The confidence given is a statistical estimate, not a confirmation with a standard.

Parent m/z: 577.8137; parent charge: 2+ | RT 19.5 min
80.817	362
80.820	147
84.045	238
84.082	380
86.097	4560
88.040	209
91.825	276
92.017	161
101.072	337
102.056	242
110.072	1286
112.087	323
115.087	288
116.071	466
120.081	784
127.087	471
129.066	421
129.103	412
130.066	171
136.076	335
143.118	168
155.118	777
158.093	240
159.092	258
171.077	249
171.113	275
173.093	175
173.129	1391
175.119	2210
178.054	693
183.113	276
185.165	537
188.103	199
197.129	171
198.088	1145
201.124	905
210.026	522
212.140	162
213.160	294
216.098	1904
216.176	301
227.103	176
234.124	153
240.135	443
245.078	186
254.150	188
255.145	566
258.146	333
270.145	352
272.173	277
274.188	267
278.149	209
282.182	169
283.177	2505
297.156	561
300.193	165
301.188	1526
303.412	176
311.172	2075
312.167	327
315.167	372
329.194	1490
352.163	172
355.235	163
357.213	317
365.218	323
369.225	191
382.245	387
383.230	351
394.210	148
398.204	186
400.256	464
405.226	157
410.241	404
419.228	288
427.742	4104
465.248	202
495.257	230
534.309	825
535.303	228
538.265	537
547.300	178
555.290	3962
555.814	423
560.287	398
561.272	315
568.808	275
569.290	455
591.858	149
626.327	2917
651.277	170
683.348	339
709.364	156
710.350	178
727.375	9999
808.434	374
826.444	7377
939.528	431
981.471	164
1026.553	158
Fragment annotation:
| m/z | ion |
|---|---|
| 175.12 | y1 +R |
| 272.17 | y2 +P |
| 329.19 | y3 +G |
| 555.29 | y5 +PE |
| 626.33 | y6 +A |
| 727.38 | y7 +T |
| 939.53 | y9 +IV |
| 1026.55 | y10 +S |
| 129.07 | b2 +AG |
| 216.10 | b3 +S |
| 158.09 | y1-17 |
| 255.15 | y2-17 |
| 312.17 | y3-17 |
| 538.27 | y5-17 |
| 709.36 | y7-18 |
| 710.35 | y7-17 |
| 198.09 | b3-18 |
| 311.17 | b4-18 |
| 410.24 | b5-18 |
| 101.07 | a2 |
| 188.10 | a3 |
| 568.81 | precursor-18(2+) |
| 173.09 | int TA |
| 173.13 | int SI-28 |
| 183.11 | int SI-18 |
| 185.17 | int IV-28 |
| 201.12 | int SI |
| 213.16 | int IV |
| 227.10 | int PE |
| 240.14 | int GSI-18 |
| 258.15 | int GSI |
| 270.15 | int TAP |
| 282.18 | int SIV-18 |
| 300.19 | int SIV |
| 357.21 | int GSIV |
| 84.05 | imm(E-18) |
| 86.10 | imm(L/I) |
| 102.06 | imm(E) |
| 112.09 | imm(R-17) |
What it could be:
  AGSIVTAPEGPR (very strong, 99%)
PTMs: none; Molecular formula: C49H83N15O17; Calculated monoisotopic mass: 1153.6091 Da; Error: +3.2 ppm; Cleavages seen: 8 of 11; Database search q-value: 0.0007; Protein: D-alanine aminotransferase (dat, A0A0S4KTR3); Location: 190-201; Measured neutral mass: 1153.613 Da

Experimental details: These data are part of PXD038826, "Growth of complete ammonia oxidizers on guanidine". The biological material was derived from Candidatus Nitrospira inopinata. The proteins had been digested by trypsin. MS2 spectra: HCD, acquired on Q Exactive HF.